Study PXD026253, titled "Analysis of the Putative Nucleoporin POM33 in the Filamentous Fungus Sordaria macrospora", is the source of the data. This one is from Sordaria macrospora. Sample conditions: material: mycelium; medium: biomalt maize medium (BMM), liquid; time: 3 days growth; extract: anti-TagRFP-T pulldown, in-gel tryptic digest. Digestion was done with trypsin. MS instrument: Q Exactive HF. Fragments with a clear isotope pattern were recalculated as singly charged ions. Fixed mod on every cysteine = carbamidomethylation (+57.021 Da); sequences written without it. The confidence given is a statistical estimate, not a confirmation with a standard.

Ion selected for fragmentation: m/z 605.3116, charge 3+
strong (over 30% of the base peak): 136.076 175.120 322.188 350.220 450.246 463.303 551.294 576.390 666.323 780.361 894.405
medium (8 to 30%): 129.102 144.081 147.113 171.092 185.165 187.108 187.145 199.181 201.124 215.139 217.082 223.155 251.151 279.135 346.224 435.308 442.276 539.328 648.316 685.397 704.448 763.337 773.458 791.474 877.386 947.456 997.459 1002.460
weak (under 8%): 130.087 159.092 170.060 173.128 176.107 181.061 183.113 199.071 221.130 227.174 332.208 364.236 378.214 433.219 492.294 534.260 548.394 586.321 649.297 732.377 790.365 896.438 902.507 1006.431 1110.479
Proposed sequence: LVHLLQSENNDTQFR, probability 99%
Modifications: none; Mass error: +0.6 ppm; Matched intensity: 72%; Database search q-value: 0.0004; Neutral mass: 1812.913 Da; Order not fixed by the main ion series: L1-H3
Fragment matches:
mz,ion
175.120,y1 +R
322.188,y2 +F
450.246,y3 +Q
551.294,y4 +T
666.323,y5 +D
780.361,y6 +N
894.405,y7 +N
1110.479,y9 +SE
350.220,b3 +LVH
463.303,b4 +L
576.390,b5 +L
704.448,b6 +Q
791.474,b7 +S
433.219,y3-NH3
534.260,y4-NH3
648.316,y5-H2O
649.297,y5-NH3
763.337,y6-NH3
877.386,y7-NH3
1006.431,y8-NH3
332.208,b3-H2O
773.458,b7-H2O
902.507,b8-H2O
185.165,a2
435.308,a4
548.394,a5
199.071,internal SE-H2O
199.181,internal LL-CO
217.082,internal SE
223.155,internal HL-CO
227.174,internal LL
251.151,internal HL
364.236,internal HLL
492.294,internal HLLQ